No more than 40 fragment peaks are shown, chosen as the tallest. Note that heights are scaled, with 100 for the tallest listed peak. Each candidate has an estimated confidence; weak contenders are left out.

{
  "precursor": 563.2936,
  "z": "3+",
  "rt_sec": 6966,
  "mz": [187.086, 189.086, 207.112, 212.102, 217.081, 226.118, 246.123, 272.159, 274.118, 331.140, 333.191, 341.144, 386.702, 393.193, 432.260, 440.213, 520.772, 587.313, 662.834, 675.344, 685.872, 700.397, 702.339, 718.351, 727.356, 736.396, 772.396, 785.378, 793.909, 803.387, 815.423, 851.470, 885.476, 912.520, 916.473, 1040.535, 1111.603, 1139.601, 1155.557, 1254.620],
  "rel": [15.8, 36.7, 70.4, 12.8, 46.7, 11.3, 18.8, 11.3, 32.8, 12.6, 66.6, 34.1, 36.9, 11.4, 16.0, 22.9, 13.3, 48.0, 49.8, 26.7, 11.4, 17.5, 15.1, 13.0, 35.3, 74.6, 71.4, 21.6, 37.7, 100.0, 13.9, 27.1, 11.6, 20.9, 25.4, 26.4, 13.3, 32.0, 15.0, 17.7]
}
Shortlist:
1) TDTTRLDLPNEVWK (confidence 99%)
PTMs: none | Bond coverage: 8 of 13 | Precursor neutral mass: 1686.859 Da | Order not shown by the fragments: T4-D7, N10-E11, W13-K14
Peak identities: {"y2": 333.19, "y3": 432.26, "y5": 675.34, "y6": 772.40, "y6++": 386.70, "y7": 885.48, "y11++": 685.87, "y12++": 736.40, "y13++": 793.91, "b2": 217.08, "b7": 803.39, "b8": 916.47, "b7-H2O": 785.38, "b7-H2O++": 393.19, "a2": 189.09, "internal PN": 212.10, "internal PNE": 341.14, "internal DLPN": 440.21}

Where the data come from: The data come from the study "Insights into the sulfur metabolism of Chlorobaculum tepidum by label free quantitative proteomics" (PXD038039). The sample comes from Chlorobaculum tepidum TLS. Experimental condition: material: whole cell lysate; time: 40 hours post incubation. Digestion enzyme: trypsin. Ion dissociation was performed by HCD.